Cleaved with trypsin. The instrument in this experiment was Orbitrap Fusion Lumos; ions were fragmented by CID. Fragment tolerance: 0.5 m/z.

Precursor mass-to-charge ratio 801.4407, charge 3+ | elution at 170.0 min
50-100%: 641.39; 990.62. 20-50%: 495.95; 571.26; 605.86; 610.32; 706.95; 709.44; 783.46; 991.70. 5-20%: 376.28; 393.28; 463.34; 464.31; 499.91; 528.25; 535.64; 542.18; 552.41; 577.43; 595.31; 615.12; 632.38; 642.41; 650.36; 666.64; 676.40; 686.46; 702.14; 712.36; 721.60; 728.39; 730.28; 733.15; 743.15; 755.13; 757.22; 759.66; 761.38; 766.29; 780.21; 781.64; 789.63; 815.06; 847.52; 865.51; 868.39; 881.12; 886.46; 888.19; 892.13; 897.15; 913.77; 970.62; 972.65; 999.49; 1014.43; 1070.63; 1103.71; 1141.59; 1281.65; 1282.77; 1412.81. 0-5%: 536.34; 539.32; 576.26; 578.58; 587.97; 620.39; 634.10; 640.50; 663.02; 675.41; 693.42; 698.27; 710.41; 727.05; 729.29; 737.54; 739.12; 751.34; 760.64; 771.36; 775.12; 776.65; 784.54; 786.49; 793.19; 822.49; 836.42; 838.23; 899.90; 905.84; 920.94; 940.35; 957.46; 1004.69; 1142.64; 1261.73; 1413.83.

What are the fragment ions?
m/z 376.28: y1
m/z 463.34: y2
m/z 610.32: y3
m/z 709.44: y4
m/z 822.49: y5
m/z 990.62: y7
m/z 495.95: y7++
m/z 1103.71: y8
m/z 552.41: y8++
m/z 587.97: y9++
m/z 1261.73: y10
m/z 913.77: y16++
m/z 393.28: b1
m/z 577.43: b3
m/z 728.39: b4
m/z 886.46: b6
m/z 999.49: b7
m/z 1070.63: b8
m/z 1141.59: b9
m/z 571.26: b9++
m/z 615.12: b10++
m/z 650.36: b11++
m/z 1412.81: b12
m/z 706.95: b12++
m/z 847.52: b15++
m/z 1014.43: b18++
m/z 868.39: b6-H2O
m/z 605.86: b10-H2O++
m/z 1281.65: b11-H2O
m/z 641.39: b11-H2O++
m/z 888.19: b16-H2O++
m/z 578.58: b3 13C
m/z 991.70: y7 13C
m/z 1142.64: b9 13C
m/z 1282.77: b11-H2O 13C
m/z 1413.83: b12 13C

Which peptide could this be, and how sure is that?
[TMT6plex]-YAIC[Trioxidation]SALAASALPALVM[Oxidation]SK[TMT6plex]
Confidence: 90%
Could also be: none found

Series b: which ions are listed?
b1, b3, b4, b6, b7, b8, b9, b10, b11, b12, b15 and b18.

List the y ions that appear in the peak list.
y1, y2, y3, y4, y5, y7, y8, y9, y10 and y16.

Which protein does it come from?
Large ribosomal subunit protein uL4 (RPL4, P36578), residues 122 to 140.

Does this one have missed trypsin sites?
Count: 0.